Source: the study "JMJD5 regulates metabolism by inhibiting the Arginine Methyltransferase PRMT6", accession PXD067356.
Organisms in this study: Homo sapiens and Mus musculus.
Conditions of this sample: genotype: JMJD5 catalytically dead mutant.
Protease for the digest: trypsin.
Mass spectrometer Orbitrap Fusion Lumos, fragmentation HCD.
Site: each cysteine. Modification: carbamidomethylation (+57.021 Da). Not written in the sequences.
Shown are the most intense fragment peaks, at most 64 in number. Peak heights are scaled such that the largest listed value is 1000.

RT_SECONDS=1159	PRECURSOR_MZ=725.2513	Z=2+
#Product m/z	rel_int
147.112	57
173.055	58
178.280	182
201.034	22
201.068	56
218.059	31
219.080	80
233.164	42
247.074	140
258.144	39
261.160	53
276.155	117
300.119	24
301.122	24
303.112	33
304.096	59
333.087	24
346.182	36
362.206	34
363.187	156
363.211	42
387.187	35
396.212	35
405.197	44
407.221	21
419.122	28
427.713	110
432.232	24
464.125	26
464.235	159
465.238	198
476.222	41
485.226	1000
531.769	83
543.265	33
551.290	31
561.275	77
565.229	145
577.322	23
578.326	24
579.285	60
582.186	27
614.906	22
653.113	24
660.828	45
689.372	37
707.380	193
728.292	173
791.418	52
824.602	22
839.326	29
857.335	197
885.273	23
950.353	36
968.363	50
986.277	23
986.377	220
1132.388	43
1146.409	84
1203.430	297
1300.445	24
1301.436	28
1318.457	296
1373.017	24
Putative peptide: MN(deam)GCEEYCEEK 0.99
PTMs: deamidation on N2 | Molecular formula: C56H84N14O25S3 | Monoisotopic mass: 1448.4894 Da | Mass error: -0.9 ppm | Explained intensity: 41% | Bond coverage: 10 of 10 | Protein match: Tyrosine-protein phosphatase non-receptor type 13 (PTPN13, Q12923) | Taxon: Homo sapiens | Order not shown by the fragments: none
Annotation: 147.112 = y1 | 219.080 = a2 | 247.074 = b2 | 258.144 = y2-H2O | 276.155 = y2 | 304.096 = b3 | 333.087 = int(N(deam)GC) | 387.187 = y3-H2O | 405.197 = y3 | 419.122 = int(CEE) | 464.125 = b4 | 565.229 = y4 | 582.186 = int(CEEY) | 728.292 = y5 | 839.326 = y6-H2O | 857.335 = y6 | 885.273 = b7 | 968.363 = y7-H2O | 986.377 = y7 | 1146.409 = y8 | 1203.430 = y9 | 1300.445 = y10-H2O | 1301.436 = y10-NH3 | 1318.457 = y10